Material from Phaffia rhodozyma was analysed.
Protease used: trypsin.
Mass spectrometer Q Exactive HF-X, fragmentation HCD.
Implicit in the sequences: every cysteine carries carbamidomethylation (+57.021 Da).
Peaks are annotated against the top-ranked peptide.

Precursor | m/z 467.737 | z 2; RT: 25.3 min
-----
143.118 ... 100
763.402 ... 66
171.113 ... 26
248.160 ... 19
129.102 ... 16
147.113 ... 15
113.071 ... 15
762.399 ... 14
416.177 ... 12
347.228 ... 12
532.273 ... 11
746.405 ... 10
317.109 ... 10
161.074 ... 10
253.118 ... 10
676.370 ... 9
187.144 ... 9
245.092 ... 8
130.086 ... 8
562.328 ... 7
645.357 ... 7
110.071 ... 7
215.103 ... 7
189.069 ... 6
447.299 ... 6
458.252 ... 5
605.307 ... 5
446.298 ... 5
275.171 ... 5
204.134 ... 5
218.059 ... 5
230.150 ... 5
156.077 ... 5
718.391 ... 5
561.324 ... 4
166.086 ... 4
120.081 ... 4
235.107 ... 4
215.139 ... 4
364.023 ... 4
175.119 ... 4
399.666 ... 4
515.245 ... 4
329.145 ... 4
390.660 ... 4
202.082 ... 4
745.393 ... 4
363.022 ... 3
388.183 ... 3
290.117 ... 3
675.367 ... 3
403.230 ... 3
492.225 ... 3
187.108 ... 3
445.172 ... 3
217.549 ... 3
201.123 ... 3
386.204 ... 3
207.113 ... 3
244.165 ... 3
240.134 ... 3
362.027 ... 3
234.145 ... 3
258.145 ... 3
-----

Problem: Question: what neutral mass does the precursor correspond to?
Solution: 933.459 Da, found by subtracting 1.00728 from the m/z and multiplying the difference by 2.

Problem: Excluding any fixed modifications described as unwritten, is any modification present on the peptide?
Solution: No, none to report.

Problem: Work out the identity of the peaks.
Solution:
- y1, 147.11
- y2, 204.13
- y3, 275.17
- y4, 403.23
- y5, 532.27
- y6, 645.36
- y7, 746.41
- b2, 189.07
- b3, 290.12
- y1-H2O, 129.10
- y1-NH3, 130.09
- y2-NH3, 187.11
- y3-NH3, 258.15
- y4-NH3, 386.20
- y5-NH3, 515.25
- a2, 161.07

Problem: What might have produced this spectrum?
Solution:
1) GMTLEQAGK (99%)

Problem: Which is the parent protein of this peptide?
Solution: Iron-sulfur cluster assembly protein (A0A0F7SRA5), residues 117 to 125.

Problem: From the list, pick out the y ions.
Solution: y1, y2, y3, y4, y5, y6 and y7.

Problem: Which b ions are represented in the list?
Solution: b2 and b3.